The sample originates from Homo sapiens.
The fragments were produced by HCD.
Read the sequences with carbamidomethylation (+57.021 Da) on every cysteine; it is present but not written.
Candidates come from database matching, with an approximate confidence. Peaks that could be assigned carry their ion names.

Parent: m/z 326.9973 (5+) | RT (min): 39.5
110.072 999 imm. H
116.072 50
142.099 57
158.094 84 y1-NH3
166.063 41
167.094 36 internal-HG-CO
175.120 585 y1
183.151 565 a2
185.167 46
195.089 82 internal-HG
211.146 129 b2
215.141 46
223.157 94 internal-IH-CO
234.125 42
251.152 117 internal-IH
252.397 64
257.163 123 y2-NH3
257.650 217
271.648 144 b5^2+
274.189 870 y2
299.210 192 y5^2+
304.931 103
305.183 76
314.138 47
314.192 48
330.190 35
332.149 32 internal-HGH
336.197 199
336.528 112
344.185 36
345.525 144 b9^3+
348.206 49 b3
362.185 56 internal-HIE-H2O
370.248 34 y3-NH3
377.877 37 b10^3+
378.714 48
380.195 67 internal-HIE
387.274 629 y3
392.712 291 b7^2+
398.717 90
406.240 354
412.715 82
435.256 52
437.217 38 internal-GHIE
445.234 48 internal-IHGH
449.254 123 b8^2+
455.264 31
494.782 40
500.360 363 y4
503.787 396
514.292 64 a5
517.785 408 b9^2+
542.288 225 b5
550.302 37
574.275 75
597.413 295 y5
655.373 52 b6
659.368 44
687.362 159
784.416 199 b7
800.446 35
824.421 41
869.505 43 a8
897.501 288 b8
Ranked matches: {"PIHGHIELHPLLVR": "high"}
Modifications: none | Molecular formula: C76H123N23O17 | Theoretical neutral mass: 1629.9467 Da | Precursor mass error: +2.1 ppm | Explained intensity: 74% | Backbone bonds with an ion: 11 of 13 | Organism: Homo sapiens | Measured neutral mass: 1629.950 Da | Order taken from the database: P1-I2, G4-H5